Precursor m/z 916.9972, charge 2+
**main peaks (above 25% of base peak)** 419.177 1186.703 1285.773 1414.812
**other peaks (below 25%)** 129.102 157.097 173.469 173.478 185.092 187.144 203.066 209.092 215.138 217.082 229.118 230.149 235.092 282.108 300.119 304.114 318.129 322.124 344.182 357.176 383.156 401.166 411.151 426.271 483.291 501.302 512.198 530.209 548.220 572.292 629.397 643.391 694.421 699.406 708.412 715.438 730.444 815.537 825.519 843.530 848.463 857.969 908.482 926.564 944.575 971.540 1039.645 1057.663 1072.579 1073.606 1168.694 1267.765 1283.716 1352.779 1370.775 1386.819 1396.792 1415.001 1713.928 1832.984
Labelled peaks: y2 +DT at 235.092, y3 +S at 322.124, y4 +P at 419.177, y5 +E at 548.220, b2 +KT at 230.149, b5 +LTG at 501.302, b6 +K at 629.397, b7 +T at 730.444, b8 +I at 843.530, b9 +T at 944.575, b10 +L at 1057.663, b11 +E at 1186.703, b12 +V at 1285.773, b12++ at 643.391, b13 +E at 1414.812, b16 +PSD at 1713.928, y2-H2O at 217.082, y3-H2O at 304.114, y4-H2O at 401.166, y5-H2O at 530.209, b4-H2O at 426.271, b5-H2O at 483.291, b8-H2O at 825.519, b9-H2O at 926.564, b10-H2O at 1039.645, b11-H2O at 1168.694, b12-H2O at 1267.765, b13-H2O at 1396.792, b16-H2O++ at 848.463, a8 at 815.537, a13 at 1386.819, precursor-NH3++ at 908.482, precursor at 1832.984, int. PS-CO at 157.097, int. PS at 185.092, int. TL-CO at 187.144, int. SD at 203.066, int. TL at 215.138, int. EV at 229.118, int. PSD-H2O at 282.108, int. PSD at 300.119, int. TLE at 344.182
Assignment: KTLTGKTITLEVEPSDT
Confidence in the match: near certain
Modified residues: none | Formula: C79H137N19O30 | Share of listed intensity explained: 91% | Bond coverage: 13 of 16 | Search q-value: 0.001 | Measured neutral mass: 1831.980 Da

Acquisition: The material is from Homo sapiens. The workflow contained no protease digestion step. The instrument in this experiment was Orbitrap Fusion.